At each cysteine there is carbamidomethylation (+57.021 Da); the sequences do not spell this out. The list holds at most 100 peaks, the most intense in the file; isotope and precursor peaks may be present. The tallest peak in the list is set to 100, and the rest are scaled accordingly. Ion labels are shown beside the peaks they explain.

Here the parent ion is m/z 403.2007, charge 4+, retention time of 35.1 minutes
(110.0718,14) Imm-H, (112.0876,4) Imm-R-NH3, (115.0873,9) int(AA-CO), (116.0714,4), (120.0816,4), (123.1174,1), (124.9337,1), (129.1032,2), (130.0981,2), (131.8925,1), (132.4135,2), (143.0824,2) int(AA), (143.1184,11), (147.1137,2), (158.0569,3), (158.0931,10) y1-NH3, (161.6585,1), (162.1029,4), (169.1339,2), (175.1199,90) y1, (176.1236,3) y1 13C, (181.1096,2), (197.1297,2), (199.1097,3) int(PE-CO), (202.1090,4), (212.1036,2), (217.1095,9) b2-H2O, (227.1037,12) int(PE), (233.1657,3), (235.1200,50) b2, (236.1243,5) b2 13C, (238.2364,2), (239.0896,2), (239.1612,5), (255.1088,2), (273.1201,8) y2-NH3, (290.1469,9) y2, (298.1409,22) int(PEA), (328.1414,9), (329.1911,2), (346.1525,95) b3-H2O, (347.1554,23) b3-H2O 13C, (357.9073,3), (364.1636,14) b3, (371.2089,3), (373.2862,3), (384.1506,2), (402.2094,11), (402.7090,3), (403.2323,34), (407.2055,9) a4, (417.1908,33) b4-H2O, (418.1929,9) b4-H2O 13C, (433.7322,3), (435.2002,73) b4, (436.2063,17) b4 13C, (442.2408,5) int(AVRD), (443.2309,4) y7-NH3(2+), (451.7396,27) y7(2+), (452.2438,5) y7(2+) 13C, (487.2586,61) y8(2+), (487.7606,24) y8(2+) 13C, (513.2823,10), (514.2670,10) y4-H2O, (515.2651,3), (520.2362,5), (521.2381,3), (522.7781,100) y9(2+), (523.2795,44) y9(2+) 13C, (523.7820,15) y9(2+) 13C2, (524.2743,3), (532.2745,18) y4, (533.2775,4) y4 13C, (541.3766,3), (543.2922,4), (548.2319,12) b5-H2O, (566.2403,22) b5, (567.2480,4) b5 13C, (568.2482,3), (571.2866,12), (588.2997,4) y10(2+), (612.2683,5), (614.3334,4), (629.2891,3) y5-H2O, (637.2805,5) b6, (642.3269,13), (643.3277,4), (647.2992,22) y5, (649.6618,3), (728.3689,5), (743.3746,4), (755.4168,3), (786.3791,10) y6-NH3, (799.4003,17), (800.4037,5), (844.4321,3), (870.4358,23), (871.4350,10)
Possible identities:
* HPEAMAAVRDEIDR (99%)
Modified residues: none | From protein: Cytochrome P450 7B1 (CYP7B1, O75881) | Order taken from the database: H1-P2, V8-R9, E11-I12

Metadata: The sample comes from Homo sapiens. Protein digestion was performed with trypsin. Dissociation method: HCD.